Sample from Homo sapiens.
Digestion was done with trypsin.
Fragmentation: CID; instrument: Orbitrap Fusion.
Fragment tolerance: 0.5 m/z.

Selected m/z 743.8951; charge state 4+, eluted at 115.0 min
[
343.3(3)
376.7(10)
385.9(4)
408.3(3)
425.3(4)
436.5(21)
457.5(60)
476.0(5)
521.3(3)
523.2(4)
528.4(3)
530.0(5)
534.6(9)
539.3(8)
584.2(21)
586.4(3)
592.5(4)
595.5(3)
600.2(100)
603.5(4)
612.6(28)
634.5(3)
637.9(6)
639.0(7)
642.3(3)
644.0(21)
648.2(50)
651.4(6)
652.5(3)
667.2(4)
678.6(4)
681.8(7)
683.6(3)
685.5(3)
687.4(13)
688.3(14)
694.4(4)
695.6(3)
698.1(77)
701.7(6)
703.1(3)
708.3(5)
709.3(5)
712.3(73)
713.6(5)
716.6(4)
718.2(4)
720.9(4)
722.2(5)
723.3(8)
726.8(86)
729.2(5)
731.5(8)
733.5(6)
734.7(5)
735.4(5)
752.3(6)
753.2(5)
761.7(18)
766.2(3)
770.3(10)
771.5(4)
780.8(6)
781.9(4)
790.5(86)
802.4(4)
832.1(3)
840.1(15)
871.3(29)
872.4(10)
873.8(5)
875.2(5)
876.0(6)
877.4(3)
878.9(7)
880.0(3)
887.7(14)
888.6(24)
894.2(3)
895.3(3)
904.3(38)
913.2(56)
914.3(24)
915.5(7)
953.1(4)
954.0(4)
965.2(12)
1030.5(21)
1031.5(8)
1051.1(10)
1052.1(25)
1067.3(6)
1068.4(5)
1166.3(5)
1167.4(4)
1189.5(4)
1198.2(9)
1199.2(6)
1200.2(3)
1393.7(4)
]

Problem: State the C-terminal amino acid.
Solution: Arginine (R)

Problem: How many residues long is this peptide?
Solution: It has 29 residues.

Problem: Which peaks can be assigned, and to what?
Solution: 343.3 = y3+ | 436.5 = b8++ | 457.5 = y8++ | 528.4 = b3+ | 600.2 = y11++ | 612.6 = b12++ | 642.3 = b5+ | 648.2 = b13++ | 726.8 = y14++ | 761.7 = b15++ | 770.3 = b7+ | 790.5 = y15++ | 840.1 = y16++ | 871.3 = b8+ | 872.4 = b8+ M+1 | 904.3 = y18++ | 913.2 = y8+ | 914.3 = y8+ M+1 | 965.2 = b20++ | 1030.5 = b21++ | 1393.7 = b14+

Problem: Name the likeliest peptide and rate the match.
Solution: [+229.1629]-AVQGGGATPVVGAVQGPVPGMPPM[+15.9949]TQAPR, 0.99

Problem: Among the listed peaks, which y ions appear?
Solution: y3, y8, y11, y14, y15, y16 and y18.

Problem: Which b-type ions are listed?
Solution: b3, b5, b7, b8, b12, b13, b14, b15, b20 and b21.

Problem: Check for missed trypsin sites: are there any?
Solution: There are none.